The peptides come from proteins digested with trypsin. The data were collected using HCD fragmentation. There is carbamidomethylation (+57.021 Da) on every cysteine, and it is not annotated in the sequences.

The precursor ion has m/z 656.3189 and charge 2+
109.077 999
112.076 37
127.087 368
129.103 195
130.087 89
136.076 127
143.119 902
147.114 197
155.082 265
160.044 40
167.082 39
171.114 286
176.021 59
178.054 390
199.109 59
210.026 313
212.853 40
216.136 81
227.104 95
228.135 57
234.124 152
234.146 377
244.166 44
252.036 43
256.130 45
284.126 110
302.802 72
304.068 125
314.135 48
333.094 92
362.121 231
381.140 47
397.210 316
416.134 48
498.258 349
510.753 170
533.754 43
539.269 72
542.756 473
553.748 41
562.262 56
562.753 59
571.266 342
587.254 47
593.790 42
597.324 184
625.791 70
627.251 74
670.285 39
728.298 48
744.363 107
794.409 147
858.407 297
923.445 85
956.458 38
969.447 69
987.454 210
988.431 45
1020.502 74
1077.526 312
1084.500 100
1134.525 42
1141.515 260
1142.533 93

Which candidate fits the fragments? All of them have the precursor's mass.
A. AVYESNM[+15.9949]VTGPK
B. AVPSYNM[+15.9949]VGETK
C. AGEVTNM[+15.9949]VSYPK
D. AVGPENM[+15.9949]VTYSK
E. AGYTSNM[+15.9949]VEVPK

The answer is D. Matched b and y ion counts: 5 for A, 4 for B, 2 for C, 14 for D and 4 for E.

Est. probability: 99%
What each peak is:
- y(1) +K, 147.114
- y(2) +S, 234.146
- y(3) +Y, 397.210
- y(4) +T, 498.258
- y(5) +V, 597.324
- y(6) +M[+15.9949], 744.363
- y(7) +N, 858.407
- y(8) +E, 987.454
- y(9) +P, 1084.500
- y(9)(2+), 542.756
- y(10) +G, 1141.515
- y(10)(2+), 571.266
- b(2) +AV, 171.114
- b(3) +G, 228.135
- y(1)-H2O, 129.103
- y(1)-NH3, 130.087
- y(2)-H2O, 216.136
- y(7)-CH4SO, 794.409
- y(8)-CH4SO, 923.445
- y(8)-H2O, 969.447
- y(9)-CH4SO, 1020.502
- y(9)-CH4SO(2+), 510.753
- y(9)-H2O(2+), 533.754
- y(10)-CH4SO, 1077.526
- y(10)-CH4SO(2+), 539.269
- y(10)-H2O(2+), 562.262
- y(10)-NH3(2+), 562.753
- a(2), 143.119
- internal GP-CO, 127.087
- internal GP, 155.082
- internal PE-CO, 199.109
- internal PE, 227.104
- internal GPE, 284.126
- internal PENM[+15.9949]V, 587.254
- imm. Y, 136.076